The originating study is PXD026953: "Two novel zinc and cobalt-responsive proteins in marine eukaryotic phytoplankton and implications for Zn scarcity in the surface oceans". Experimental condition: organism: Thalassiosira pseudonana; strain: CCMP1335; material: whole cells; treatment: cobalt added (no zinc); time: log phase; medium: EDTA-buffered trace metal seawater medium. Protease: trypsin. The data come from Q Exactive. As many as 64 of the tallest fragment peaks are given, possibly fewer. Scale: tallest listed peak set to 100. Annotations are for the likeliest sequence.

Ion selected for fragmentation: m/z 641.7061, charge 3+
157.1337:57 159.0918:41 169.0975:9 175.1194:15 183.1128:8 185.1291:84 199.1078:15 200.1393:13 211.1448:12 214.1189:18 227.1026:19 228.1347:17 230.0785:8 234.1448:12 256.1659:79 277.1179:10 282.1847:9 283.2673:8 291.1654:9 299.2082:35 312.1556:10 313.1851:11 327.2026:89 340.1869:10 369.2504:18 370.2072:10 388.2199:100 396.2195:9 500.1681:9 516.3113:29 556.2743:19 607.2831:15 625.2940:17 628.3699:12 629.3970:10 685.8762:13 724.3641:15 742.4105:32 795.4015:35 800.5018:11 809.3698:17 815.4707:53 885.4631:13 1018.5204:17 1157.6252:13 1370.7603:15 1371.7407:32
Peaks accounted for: {"234.1448": "y2+ +SK", "291.1654": "y3+ +G", "388.2199": "y4+ +P", "516.3113": "y5+ +K", "629.3970": "y6+ +I", "815.4707": "y7+ +W", "1157.6252": "y10+ +DNI", "1370.7603": "y13+ +GGV", "685.8762": "y13++", "742.4105": "y14++ +L", "185.1291": "b2+ +IA", "256.1659": "b3+ +A", "327.2026": "b4+ +A", "370.2072": "y4-H2O+", "157.1337": "a2+", "299.2082": "a4+", "200.1393": "NI-CO internal", "214.1189": "AAA internal", "228.1347": "NI internal", "230.0785": "DN internal", "369.2504": "AAIL internal", "159.0918": "imm(W)"}
First choice: IAAAILGGVDNIWIKPGSK, probability 99%
Monoisotopic mass: 1922.0989 Da; Share of listed intensity explained: 68%; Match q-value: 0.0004; Residues the ladder does not order: I1-A2, G7-V9, D10-I12, S18-K19
Looks chimeric with: AHSESIVAIFENPVDVAK, 3+, precursor 642.67. Ions: b6+ 625.2940, y6+ 628.3699, b7+ 724.3641, b8+ 795.4015, y9+ 1018.5204